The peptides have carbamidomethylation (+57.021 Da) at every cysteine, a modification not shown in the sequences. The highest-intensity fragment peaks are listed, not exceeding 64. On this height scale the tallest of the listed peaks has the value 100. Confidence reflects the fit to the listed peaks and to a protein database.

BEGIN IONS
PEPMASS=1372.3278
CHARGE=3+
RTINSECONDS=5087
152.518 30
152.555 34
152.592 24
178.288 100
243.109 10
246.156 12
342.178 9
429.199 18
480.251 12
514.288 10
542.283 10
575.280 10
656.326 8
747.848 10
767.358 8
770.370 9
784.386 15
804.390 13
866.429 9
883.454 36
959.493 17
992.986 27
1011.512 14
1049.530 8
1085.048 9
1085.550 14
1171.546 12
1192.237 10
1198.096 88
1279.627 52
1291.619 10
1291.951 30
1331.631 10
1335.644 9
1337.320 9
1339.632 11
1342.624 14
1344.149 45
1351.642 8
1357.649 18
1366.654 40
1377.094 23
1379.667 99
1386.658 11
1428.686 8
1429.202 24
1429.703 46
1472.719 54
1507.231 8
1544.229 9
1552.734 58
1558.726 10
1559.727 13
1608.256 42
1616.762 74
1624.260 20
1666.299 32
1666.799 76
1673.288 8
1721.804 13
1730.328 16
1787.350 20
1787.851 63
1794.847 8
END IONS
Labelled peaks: -
Peptide: unknown

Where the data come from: organism=Escherichia coli. The sample: fraction: peptide SEC fraction 5. The peptides come from proteins digested with trypsin. Setup: Orbitrap Fusion Lumos, HCD.